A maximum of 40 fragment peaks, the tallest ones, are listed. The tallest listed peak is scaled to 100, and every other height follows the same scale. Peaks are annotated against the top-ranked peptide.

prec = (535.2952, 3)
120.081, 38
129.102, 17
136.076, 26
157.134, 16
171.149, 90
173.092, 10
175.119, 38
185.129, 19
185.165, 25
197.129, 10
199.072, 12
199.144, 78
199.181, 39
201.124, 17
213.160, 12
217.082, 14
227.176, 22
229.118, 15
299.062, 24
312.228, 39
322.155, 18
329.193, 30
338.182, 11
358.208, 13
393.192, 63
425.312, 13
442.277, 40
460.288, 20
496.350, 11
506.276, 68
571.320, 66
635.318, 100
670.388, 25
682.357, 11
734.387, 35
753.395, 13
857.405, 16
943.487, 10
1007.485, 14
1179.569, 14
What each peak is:
| m/z | ion |
|---|---|
| 157.13 | int(IA-CO) |
| 171.15 | a2 |
| 173.09 | int(AT) |
| 175.12 | y1 |
| 185.13 | int(IA) |
| 185.17 | int(VL-CO) |
| 199.07 | int(SE-H2O) |
| 199.14 | b2 |
| 199.18 | int(LI-CO) |
| 201.12 | int(EV-CO) |
| 213.16 | int(VL) |
| 217.08 | int(SE) |
| 227.18 | int(LI) |
| 229.12 | int(EV) |
| 312.23 | b3 |
| 322.16 | y2 |
| 329.19 | y3-CH4SO |
| 393.19 | y3 |
| 425.31 | b4 |
| 442.28 | y4-CH4SO |
| 496.35 | b5 |
| 506.28 | y4 |
| 571.32 | y5-CH4SO |
| 635.32 | y5 |
| 670.39 | y6-CH4SO |
| 734.39 | y6 |
| 943.49 | y9-CH4SO |
| 1007.49 | y9 |
| 1179.57 | y11 |
Proposed peptides:
#1 VVLIATGSEVEIAM[+15.9949]R (99%)
PTMs: oxidation on M14; Chemical formula: C69H122N18O23S; Precursor error: -0.8 ppm; Cleavages seen: 11 of 14; Species: Cupriavidus necator; Residues whose order the peaks leave open: G7-E9

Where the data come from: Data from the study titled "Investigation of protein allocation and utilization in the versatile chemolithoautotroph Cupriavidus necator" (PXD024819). Organism(s): Cupriavidus necator H16. Sample conditions: strain: H16 (DSM 428); genome: GCA_000009285.2; material: whole cells; setting: chemostat steady state; medium: minimal medium, ammonium limitation (fructose carbon source); dilution rate: 0.20 per hour. For digestion, trypsin was used. Instrument used: Q Exactive HF. Fragmentation used: HCD.